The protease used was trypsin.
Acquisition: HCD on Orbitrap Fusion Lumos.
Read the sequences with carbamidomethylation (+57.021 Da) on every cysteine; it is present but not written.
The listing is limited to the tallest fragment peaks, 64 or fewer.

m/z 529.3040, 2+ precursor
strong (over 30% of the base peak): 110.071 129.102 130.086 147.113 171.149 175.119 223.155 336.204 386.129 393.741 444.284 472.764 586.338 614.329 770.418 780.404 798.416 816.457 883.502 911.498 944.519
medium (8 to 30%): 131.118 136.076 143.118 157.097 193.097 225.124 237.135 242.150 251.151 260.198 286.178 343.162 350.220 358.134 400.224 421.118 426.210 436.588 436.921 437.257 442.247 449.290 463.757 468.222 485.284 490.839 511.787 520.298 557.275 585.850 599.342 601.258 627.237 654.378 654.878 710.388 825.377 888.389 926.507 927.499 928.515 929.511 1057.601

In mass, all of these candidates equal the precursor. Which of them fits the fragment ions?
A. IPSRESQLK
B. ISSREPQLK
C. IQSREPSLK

Candidate C. b and y ions with a match: 6 for A, 6 for B and 11 for C.

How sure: secure, 99%
Labelled peaks:
y1 +K	147.113
y2 +L	260.198
y4 +PS	444.284
y7 +SRE	816.457
y8 +Q	944.519
y8^2	472.764
b2 +IQ	242.150
b4 +SR	485.284
b5 +E	614.329
b7 +PS	798.416
b8 +L	911.498
y1-H2O	129.102
y1-NH3	130.086
y7-NH3^2	400.224
y8-H2O	926.507
y8-NH3	927.499
y8-H2O^2	463.757
b2-NH3	225.124
b7-H2O	780.404
a7	770.418
a8	883.502
precursor-H2O^2	520.298
precursor	1057.601